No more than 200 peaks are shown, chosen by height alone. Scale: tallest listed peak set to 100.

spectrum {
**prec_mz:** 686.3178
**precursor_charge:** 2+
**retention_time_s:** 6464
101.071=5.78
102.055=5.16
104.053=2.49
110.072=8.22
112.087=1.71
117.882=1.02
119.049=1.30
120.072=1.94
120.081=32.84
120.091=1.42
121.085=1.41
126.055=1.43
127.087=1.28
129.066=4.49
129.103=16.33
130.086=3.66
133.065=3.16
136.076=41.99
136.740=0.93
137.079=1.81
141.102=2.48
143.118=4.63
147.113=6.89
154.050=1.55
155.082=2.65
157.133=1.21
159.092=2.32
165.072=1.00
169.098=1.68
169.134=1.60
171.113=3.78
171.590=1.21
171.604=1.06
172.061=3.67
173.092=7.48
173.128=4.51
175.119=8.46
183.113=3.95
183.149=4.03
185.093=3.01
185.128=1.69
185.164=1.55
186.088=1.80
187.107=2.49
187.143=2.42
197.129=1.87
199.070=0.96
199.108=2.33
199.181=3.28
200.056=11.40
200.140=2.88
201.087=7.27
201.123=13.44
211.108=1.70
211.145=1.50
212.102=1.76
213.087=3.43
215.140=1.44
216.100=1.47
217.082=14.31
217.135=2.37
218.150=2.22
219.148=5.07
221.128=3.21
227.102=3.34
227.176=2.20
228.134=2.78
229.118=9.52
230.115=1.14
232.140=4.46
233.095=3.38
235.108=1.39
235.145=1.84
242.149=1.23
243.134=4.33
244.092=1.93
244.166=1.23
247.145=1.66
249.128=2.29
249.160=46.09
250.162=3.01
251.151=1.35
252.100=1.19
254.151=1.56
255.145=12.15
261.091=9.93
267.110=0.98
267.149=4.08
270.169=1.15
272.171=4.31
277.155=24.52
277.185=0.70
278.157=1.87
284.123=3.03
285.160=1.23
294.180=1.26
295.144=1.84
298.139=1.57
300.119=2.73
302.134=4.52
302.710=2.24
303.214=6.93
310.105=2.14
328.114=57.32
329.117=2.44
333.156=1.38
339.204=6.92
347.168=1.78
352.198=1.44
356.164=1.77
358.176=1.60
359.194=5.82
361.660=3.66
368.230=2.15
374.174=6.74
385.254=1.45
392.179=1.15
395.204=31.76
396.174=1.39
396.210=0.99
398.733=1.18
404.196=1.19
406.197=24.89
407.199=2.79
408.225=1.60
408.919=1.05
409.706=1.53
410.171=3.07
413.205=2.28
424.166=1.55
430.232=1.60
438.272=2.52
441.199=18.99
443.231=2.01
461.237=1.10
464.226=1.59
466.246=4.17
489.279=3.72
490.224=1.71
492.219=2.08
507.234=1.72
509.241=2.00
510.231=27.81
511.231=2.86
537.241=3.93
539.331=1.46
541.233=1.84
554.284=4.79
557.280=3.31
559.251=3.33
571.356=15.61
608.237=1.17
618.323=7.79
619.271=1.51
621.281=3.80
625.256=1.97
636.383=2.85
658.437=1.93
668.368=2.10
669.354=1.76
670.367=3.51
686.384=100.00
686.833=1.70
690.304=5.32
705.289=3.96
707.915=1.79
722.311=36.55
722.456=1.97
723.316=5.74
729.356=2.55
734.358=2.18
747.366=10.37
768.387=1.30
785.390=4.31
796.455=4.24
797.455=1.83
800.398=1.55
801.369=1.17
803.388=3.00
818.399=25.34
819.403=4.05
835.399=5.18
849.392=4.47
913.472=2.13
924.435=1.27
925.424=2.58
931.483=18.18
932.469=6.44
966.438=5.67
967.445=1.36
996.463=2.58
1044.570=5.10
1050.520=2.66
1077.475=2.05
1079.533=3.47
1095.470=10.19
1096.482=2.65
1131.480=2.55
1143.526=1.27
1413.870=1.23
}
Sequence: YIEMIPDN(deam)GRY
Assignment confidence: 0.99
Molecular formula: C61H90N14O20S; Share of listed intensity explained: 37%; Protein's organism: Caenorhabditis elegans; Observed mass: 1370.621 Da
Explained peaks: imm(E) = 102.055, imm(M) = 104.053, imm(R-NH3) = 112.087, imm(Y) = 136.076, imm(Y)+i = 137.079, a2 = 249.160, a2+i = 250.162, b2 = 277.155, b2+i = 278.157, int(PDN(deam)) = 328.114, int(PDN(deam))+i = 329.117, int(IEM-H2O) = 356.164, y6^2 = 361.660, int(IEM) = 374.174, y3 = 395.204, y3+i = 396.210, b3 = 406.197, b3+i = 407.199, int(IPDN(deam)) = 441.199, y4-H2O = 492.219, a4 = 509.241, y4 = 510.231, y4+i = 511.231, b4 = 537.241, y5-NH3 = 608.237, y5 = 625.256, y6-NH3 = 705.289, y6 = 722.311, y6+i = 723.316, b6-H2O = 729.356, y7 = 835.399, y8 = 966.438, y8+i = 967.445, y9-H2O = 1077.475, y9 = 1095.470, y9+i = 1096.482

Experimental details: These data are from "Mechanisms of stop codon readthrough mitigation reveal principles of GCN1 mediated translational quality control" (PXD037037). The study's record names Caenorhabditis elegans and Homo sapiens. Cleavage enzyme: trypsin. Instrument: Q Exactive HF; fragmentation: HCD.